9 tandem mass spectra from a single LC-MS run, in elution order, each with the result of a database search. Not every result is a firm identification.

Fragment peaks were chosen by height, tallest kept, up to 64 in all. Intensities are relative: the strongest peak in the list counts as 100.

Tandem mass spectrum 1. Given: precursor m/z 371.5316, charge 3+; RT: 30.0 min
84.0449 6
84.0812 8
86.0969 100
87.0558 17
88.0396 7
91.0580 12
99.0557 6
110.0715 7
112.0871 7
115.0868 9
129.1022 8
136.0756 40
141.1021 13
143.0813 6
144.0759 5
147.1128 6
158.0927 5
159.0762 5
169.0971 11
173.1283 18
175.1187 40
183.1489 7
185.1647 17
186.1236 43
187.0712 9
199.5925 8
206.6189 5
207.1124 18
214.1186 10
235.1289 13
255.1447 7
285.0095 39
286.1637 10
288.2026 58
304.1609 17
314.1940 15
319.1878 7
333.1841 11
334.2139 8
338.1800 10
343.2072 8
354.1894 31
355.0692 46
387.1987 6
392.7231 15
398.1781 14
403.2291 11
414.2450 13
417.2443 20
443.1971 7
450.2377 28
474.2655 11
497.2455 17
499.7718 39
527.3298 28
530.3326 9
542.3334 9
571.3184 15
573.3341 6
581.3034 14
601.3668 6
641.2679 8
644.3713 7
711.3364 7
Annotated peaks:
  86.0969 immonium L/I
  288.2026 y2
  175.1187 y1
  499.7718 y9(2+)
  87.0558 a1
  571.3184 y5
  403.2291 y3
  474.2655 y4
  286.1637 y5(2+)
  443.1971 b4
  88.0396 immonium D
  112.0871 immonium R-NH3
  144.0759 a2
  158.0927 y1-NH3
Plausible peptides:
  [Carbamidomethyl]-GGDRVPADLR, probability 55%
  [Carbamidomethyl]-GGDRVPADIR, probability 5%
  GGD[Carbamidomethyl]RVPADLR, probability 5%
  another sequence or form, probability 35%

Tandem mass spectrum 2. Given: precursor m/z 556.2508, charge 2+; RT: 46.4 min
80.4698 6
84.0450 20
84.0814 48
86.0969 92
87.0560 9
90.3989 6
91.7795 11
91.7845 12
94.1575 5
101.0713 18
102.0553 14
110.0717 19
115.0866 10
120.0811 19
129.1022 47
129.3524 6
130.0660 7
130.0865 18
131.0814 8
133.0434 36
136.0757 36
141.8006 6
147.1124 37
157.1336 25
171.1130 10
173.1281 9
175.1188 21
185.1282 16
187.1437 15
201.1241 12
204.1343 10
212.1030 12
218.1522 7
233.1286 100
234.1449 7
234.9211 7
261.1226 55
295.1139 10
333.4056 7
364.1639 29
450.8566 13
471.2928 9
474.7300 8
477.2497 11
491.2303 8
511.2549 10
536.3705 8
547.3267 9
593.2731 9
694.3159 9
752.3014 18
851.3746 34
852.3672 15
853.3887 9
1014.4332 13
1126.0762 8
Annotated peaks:
  233.1286 a2
  86.0969 immonium L/I
  261.1226 b2
  84.0814 immonium K-NH3
  129.1022 y1-H2O
  147.1124 y1
  133.0434 immonium C(cam)
  136.0757 immonium Y
  851.3746 y7
  364.1639 y3
  130.0865 y1-NH3
  752.3014 y6
  1014.4332 y8
  477.2497 y4
  204.1343 y2
Plausible peptides:
  PYVC[Carbamidomethyl]DIC[Carbamidomethyl]GK, probability 95%
Stretches of unproven order: C4-D5

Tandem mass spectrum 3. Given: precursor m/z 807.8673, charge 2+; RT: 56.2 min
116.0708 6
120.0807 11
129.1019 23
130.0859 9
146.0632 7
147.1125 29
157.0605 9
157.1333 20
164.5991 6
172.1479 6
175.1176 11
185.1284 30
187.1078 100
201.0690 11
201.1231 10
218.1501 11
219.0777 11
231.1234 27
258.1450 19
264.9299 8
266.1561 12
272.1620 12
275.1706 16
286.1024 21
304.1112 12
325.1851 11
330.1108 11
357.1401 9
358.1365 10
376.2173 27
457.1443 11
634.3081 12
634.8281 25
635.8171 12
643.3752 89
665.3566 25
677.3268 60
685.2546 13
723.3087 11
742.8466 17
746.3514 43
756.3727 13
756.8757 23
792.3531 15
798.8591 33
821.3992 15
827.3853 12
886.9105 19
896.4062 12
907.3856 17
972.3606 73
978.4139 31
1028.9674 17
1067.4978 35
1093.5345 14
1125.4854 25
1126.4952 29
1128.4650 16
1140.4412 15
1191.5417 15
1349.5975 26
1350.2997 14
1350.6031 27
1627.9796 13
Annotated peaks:
  643.3752 y7
  972.3606 b9
  1067.4978 y11
  798.8591 precursor-H2O(2+)
  147.1125 y1
  376.2173 y4
  129.1019 y1-H2O
  286.1024 internal-SES-H2O
  258.1450 y3-NH3
  275.1706 y3
  1140.4412 b11
  685.2546 b6
  304.1112 internal-SES
  272.1620 internal-AVT
  634.3081 y13(2+)
  218.1501 y2
  330.1108 b3-H2O
  201.0690 b2-H2O
  219.0777 b2
  201.1231 y2-NH3
  130.0859 y1-NH3
Plausible peptides:
  MSESLDTADPAVTGAK with a sodium ion in place of a proton (+21.982 Da); the site is not settled, probability 90%
From protein: Ras-related protein Rab-3A (Rab3a, P63011)
Organism: Mus musculus

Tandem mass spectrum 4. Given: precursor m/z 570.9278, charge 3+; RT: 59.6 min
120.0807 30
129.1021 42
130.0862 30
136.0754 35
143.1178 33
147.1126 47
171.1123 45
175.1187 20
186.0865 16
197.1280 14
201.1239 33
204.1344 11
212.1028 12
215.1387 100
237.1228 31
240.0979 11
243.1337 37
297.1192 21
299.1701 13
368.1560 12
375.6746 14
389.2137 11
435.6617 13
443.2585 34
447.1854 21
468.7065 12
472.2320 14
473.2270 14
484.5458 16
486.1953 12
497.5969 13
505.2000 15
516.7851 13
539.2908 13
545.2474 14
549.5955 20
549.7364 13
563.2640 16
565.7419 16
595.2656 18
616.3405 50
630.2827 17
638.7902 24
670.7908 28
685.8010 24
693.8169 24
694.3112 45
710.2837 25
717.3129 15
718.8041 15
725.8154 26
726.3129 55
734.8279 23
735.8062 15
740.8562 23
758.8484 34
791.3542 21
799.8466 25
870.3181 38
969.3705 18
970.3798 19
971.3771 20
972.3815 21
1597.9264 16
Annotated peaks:
  215.1387 a2
  726.3129 y13-NH3(2+)
  147.1126 y1
  129.1021 y1-H2O
  243.1337 b2
  443.2585 y4
  130.0862 y1-NH3
  670.7908 y12(2+)
  725.8154 y13-H2O(2+)
  638.7902 y12-CH4SO(2+)
  734.8279 y13(2+)
  972.3815 y8 M+1
  549.5955 precursor-CH4SO(3+)
  971.3771 y8
  486.1953 y8(2+)
Plausible peptides:
  LEQGQAIDDLM[Oxidation]PAQK with a calcium ion in place of two protons (+37.947 Da) (unlocalised), probability 40%
  another sequence or form, probability 60%

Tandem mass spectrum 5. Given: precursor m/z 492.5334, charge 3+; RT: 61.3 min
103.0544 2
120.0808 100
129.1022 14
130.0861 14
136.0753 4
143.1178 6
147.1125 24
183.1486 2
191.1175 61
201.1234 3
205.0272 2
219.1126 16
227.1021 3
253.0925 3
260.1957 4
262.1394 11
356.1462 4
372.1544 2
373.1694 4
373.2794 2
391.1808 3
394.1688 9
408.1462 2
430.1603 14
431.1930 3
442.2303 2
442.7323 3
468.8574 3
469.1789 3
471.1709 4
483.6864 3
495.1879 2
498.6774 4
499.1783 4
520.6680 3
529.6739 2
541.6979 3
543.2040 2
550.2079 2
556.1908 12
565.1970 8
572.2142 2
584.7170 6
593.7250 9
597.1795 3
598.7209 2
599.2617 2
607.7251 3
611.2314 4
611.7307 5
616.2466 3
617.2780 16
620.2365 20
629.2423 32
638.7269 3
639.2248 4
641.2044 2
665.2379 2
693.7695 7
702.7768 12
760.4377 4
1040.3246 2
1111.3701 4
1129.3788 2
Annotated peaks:
  120.0808 immonium F
  191.1175 a2
  629.2423 y11(2+)
  147.1125 y1
  620.2365 y11-H2O(2+)
  219.1126 b2
  617.2780 y5
  130.0861 y1-NH3
  129.1022 y1-H2O
  702.7768 y12(2+)
  262.1394 y2
  593.7250 y10(2+)
  693.7695 y12-H2O(2+)
  584.7170 y10-H2O(2+)
  471.1709 internal-PEED
  373.1694 y3-H2O
  356.1462 internal-PEE
  483.6864 y8-H2O(2+)
  227.1021 internal-PE
  391.1808 y3
  541.6979 y9-NH3(2+)
  599.2617 y5-H2O
  550.2079 y9(2+)
Plausible peptides:
  AFASDITDPEEDK and a calcium ion in place of two protons (+37.947 Da), position not fixed by the fragments, probability 90%
From protein: S-arrestin (Sag, P20443)
Organism: Mus musculus

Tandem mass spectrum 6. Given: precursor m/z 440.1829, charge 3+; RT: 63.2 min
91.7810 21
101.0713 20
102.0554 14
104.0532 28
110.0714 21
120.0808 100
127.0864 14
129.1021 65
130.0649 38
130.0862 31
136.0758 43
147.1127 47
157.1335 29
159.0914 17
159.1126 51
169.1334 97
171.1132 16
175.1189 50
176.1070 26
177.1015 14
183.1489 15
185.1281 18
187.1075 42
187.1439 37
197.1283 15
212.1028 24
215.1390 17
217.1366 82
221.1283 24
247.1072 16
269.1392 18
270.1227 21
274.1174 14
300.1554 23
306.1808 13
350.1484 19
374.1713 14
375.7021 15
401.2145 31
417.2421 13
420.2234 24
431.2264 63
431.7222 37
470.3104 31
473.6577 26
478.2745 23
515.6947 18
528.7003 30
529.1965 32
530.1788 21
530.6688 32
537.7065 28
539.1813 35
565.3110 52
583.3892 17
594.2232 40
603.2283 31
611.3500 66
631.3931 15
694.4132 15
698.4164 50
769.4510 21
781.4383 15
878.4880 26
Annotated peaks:
  217.1366 a2
  129.1021 y1-H2O
  147.1127 y1
  594.2232 y10-H2O(2+)
  529.1965 y4
  130.0862 y1-NH3
  603.2283 y10(2+)
  528.7003 y9-H2O(2+)
  537.7065 y9(2+)
  104.0532 immonium M
  102.0554 immonium E
Plausible peptides:
  LMIEMDGTENK with a calcium ion in place of two protons (+37.947 Da) (unlocalised), probability 40%
  another sequence or form, probability 60%

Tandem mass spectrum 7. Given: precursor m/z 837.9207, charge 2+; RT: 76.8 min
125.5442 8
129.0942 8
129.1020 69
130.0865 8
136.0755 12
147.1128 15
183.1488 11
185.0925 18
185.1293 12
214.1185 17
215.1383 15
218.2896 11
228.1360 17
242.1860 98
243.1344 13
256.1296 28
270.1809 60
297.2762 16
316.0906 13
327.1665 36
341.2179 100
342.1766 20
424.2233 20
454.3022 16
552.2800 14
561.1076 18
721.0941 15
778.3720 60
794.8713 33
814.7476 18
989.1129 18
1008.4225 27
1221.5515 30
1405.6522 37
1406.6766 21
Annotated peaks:
  341.2179 b3
  242.1860 a2
  129.1020 a1
  778.3720 y7
  270.1809 b2
  1405.6522 y13
  1008.4225 y9
  424.2233 y3
  214.1185 internal-NV
  228.1360 internal-IN
  454.3022 b4
  147.1128 y1
  185.1293 internal-IA
  136.0755 immonium Y
  130.0865 y1-NH3
Plausible peptides:
  [Carbamidomethyl]-VIAINVDDPDAANYK, probability 65%
  another sequence or form, probability 35%

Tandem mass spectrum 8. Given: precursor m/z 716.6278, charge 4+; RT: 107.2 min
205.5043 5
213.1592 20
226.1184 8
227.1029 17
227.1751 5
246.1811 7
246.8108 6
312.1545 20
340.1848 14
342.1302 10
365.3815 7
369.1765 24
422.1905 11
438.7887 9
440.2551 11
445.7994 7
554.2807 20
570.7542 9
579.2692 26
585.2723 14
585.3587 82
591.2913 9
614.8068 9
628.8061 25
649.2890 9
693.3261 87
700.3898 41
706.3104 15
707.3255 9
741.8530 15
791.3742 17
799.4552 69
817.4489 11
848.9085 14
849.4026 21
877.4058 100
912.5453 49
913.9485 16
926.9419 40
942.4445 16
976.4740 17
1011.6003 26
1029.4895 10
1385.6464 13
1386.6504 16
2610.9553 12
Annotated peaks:
  877.4058 b15(2+)
  693.3261 b11(2+)
  585.3587 y5
  799.4552 y7
  912.5453 y8
  700.3898 y6
  926.9419 b16(2+)
  1011.6003 y9
  579.2692 b9(2+)
  628.8061 b10(2+)
  369.1765 internal-PVDG
  849.4026 b14(2+) M+1
  312.1545 internal-PVD
  213.1592 internal-VL
  791.3742 b13(2+)
  976.4740 b17(2+)
  227.1029 internal-EP
  942.4445 b7
  1386.6504 b11 M+1
  706.3104 b5
  741.8530 b12(2+)
  340.1848 internal-PEL
  585.2723 b15(3+)
  848.9085 b14(2+)
  1385.6464 b11
  422.1905 b6(2+)
  342.1302 internal-DPE
  1029.4895 b8
  570.7542 b9-NH3(2+)
  591.2913 b4
  246.1811 y2
Plausible peptides:
  RD[Carbamidomethyl]YVDHVSQVEPVDGVVLVDPELVK, probability 20%
  [Carbamidomethyl]-RDYVDHVSQVEPVDGVVLVDPELVK, probability 15%
  RDYVDH[Carbamidomethyl]VSQVEPVDGVVLVDPELVK, probability 10%
  another sequence or form, probability 55%

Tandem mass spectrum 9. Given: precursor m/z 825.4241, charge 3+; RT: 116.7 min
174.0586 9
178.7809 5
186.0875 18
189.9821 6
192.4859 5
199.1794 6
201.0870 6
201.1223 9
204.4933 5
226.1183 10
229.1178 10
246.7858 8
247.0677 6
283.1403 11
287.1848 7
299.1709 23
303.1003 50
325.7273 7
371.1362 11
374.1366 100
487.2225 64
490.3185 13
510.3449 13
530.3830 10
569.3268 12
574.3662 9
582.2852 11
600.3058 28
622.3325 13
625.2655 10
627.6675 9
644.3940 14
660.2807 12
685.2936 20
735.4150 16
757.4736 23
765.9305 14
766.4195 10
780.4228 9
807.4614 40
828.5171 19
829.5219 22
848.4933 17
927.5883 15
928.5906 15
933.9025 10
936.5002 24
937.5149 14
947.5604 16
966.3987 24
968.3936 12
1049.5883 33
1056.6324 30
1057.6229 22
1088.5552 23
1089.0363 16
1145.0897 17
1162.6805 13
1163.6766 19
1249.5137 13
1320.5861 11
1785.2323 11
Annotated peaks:
  1056.6324 y10
  966.3987 b9
  299.1709 b3
  1088.5552 y22(2+)
  757.4736 y7
  828.5171 y8
  186.0875 b2
  1145.0897 y23(2+)
  928.5906 y9 M+1
  927.5883 y9
  644.3940 y6
  283.1403 internal-PGAG
  226.1183 internal-PGA
  287.1848 y5(2+)
Plausible peptides:
  NAIDDGC[Carbamidomethyl]VVPGAGAVEVALAEALIK, carrying a sodium ion in place of a proton (+21.982 Da) at an undetermined site, probability 40%
  another sequence or form, probability 60%

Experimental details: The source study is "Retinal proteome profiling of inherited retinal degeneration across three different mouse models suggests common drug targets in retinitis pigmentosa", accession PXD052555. The sample was taken from Mus musculus. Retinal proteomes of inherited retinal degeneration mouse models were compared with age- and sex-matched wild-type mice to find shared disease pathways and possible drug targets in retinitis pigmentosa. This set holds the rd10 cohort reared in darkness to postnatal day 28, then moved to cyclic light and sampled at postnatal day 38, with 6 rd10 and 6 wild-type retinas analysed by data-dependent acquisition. Conditions of this sample: material: retina; genotype: wild type; health: healthy; time: postnatal day 38; setting: dark rearing to postnatal day 28, then cyclic light rearing for 9 days; sex: female. Digest: trypsin. The measurements used Q Exactive as the mass spectrometer and HCD for fragmentation.